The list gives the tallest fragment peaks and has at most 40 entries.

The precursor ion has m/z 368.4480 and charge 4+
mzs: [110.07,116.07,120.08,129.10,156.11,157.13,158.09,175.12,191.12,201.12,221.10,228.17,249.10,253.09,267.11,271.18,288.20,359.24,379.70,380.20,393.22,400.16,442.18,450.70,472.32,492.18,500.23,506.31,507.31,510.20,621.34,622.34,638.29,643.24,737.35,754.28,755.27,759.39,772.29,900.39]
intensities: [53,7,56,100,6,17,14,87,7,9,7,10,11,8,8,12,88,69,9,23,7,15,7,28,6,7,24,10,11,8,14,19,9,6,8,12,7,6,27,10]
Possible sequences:
  VKENEHFDIAIR [98%]
Modified residues: none
Theoretical neutral mass: 1469.7627 Da
Precursor error: +0.1 ppm
Source protein: Small ribosomal subunit protein bS21 (rpsU, A0A177MJ93)
Observed mass: 1469.763 Da
Order taken from the database: V1-K2, E3-H6, F7-D8
Matched peaks: 110.07 (imm H), 120.08 (imm F), 158.09 (y1-NH3), 175.12 (y1), 228.17 (b2), 249.10 (internal EH-H2O), 267.11 (internal EH), 271.18 (y2-NH3), 288.20 (y2), 359.24 (y3), 400.16 (internal HFD), 472.32 (y4), 500.23 (b8^2), 510.20 (internal ENEH), 737.35 (b6)

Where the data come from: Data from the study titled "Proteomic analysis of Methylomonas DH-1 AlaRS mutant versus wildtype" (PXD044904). In terms of species, the sample is from Methylomonas sp. The sample: strain: DH-1; material: cells; medium: nitrate mineral salts medium with 20% methane. The peptides come from proteins digested with trypsin. Mass spectrometer: Q Exactive Plus. Fragmentation method: HCD.